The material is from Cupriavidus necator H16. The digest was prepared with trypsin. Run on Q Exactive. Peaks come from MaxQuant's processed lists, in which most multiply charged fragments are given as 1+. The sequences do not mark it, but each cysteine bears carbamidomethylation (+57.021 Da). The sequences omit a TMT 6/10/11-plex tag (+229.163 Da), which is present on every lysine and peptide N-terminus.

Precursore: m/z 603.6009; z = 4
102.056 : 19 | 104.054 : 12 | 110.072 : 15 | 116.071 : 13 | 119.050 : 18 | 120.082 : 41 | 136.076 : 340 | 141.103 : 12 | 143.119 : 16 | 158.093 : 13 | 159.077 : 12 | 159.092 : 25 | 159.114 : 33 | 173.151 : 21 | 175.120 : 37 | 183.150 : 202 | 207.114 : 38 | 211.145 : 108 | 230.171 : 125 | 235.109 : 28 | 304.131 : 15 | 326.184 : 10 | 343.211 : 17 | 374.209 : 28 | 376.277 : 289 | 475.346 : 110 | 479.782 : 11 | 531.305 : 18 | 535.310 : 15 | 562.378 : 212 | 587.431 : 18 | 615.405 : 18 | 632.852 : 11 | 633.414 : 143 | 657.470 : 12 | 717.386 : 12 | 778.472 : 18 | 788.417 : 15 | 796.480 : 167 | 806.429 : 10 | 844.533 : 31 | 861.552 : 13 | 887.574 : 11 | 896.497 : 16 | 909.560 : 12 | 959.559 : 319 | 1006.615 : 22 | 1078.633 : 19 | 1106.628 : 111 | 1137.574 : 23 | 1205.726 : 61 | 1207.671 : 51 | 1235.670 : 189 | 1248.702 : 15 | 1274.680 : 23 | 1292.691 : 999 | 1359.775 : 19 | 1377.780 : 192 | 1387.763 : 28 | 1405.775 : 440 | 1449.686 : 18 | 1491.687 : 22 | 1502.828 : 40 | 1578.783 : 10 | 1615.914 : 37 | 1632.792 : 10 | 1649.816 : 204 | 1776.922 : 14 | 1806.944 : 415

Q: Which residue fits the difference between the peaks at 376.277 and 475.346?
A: The difference is 99.069, which corresponds to valine (V), residue mass 99.068.

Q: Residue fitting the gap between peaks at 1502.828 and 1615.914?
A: Subtraction gives 113.086, which matches the residue mass of leucine or isoleucine (L/I) (113.084).

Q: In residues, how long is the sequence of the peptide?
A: Peptide length = 16 residues.

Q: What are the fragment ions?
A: 376.28 -> y1 +K, 475.35 -> y2 +V, 562.38 -> y3 +S, 633.41 -> y4 +A, 796.48 -> y5 +Y, 909.56 -> y6 +I, 1006.62 -> y7 +P, 587.43 -> b1 +K, 844.53 -> b4 +AGE, 959.56 -> b5 +D, 1106.63 -> b6 +F, 1235.67 -> b7 +E, 1292.69 -> b8 +G, 1405.78 -> b9 +I, 1502.83 -> b10 +P, 1615.91 -> b11 +I, 615.41 -> y4-H2O, 778.47 -> y5-H2O, 1806.94 -> y15-H2O, 1274.68 -> b8-H2O, 1387.76 -> b9-H2O, 1078.63 -> a6, 1207.67 -> a7, 1377.78 -> a9, 159.08 -> internal AS, 183.15 -> internal IP-CO, 207.11 -> internal YA-CO, 211.15 -> internal IP, 235.11 -> internal YA, 374.21 -> internal PIY, 102.06 -> imm E, 120.08 -> imm F, 136.08 -> imm Y, 230.17 -> intact tag

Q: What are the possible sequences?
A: KAGEDFEGIPIYASVK 99%